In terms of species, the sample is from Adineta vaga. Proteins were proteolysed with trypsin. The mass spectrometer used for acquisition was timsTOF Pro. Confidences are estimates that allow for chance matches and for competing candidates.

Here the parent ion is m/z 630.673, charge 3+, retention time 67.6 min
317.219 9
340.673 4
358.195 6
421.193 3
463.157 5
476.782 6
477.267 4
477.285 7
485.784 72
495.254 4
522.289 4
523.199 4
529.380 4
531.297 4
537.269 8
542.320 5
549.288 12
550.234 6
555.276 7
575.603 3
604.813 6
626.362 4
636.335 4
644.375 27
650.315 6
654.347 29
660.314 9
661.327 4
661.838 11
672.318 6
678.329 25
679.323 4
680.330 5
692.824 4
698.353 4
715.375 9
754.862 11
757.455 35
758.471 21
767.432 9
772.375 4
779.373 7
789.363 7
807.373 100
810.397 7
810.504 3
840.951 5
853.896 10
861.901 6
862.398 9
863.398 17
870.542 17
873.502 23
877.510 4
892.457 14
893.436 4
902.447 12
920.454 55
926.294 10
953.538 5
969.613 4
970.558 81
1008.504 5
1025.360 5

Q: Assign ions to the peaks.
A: {"y3": 317.22, "internal-C[+57.0215]FI": 421.19, "y9-H2O++": 476.78, "y9-NH3++": 477.27, "y9++": 485.78, "y5": 529.38, "y10++": 542.32, "b4": 549.29, "internal-C[+57.0215]FIE": 550.23, "internal-PDQTL": 555.28, "internal-PDQTLV": 654.35, "b5-H2O": 660.31, "b11-H2O++": 672.32, "b5": 678.33, "y7": 758.47, "a6": 779.37, "b6-H2O": 789.36, "b6": 807.37, "y8": 873.50, "a7": 892.46, "b7-H2O": 902.45, "b7": 920.45, "y9-NH3": 953.54, "y9": 970.56}

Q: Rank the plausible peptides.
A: {"KC[+57.0215]FIEEIPDQTLVIGK": 0.99}